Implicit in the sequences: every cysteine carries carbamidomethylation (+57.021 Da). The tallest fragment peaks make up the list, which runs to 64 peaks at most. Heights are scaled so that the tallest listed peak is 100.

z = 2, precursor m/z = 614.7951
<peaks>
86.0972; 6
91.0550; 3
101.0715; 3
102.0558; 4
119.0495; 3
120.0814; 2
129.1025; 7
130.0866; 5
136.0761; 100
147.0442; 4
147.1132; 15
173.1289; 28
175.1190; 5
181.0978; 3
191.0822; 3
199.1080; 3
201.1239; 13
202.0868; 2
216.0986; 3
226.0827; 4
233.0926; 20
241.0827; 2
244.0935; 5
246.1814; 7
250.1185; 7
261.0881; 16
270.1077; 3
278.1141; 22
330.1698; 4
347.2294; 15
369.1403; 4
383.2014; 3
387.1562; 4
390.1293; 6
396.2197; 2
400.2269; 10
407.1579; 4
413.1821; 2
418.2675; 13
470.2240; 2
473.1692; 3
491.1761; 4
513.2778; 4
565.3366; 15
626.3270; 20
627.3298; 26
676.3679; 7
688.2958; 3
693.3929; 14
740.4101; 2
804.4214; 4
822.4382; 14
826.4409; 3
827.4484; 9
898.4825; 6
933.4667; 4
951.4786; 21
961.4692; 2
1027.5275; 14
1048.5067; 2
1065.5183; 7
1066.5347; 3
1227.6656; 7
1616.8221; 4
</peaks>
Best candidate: YNEEQFATVK (almost certain, 99%)
Elemental formula: C55H81N13O19
Precursor error: -1.2 ppm
Bond coverage: 9 of 9
Source protein: F-actin-capping protein subunit alpha (SMACR_06334, A0A8S8ZZZ7)
Residues: 48-57
Precursor neutral mass: 1227.576 Da
Order not fixed by the main ion series: none
Interpreted peaks: 147.11 (y1), 246.18 (y2), 347.23 (y3), 418.27 (y4), 565.34 (y5), 693.39 (y6), 822.44 (y7), 951.48 (y8), 1065.52 (y9), 278.11 (b2), 407.16 (b3), 129.10 (y1-H2O), 130.09 (y1-NH3), 676.37 (y6-NH3), 804.42 (y7-H2O), 933.47 (y8-H2O), 1048.51 (y9-NH3), 261.09 (b2-NH3), 390.13 (b3-NH3), 250.12 (a2), 173.13 (int(TV-CO)), 201.12 (int(TV)), 216.10 (int(NE-CO)), 226.08 (int(NE-H2O)), 244.09 (int(NE)), 101.07 (immonium Q), 102.06 (immonium E), 120.08 (immonium F), 136.08 (immonium Y)

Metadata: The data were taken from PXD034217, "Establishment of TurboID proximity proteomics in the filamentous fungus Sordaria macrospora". The sample was obtained from Sordaria macrospora. Proteins were digested with trypsin. Spectra were acquired on Q Exactive HF. The peak lists were processed by MaxQuant, which moves fragments of known charge to their 1+ m/z.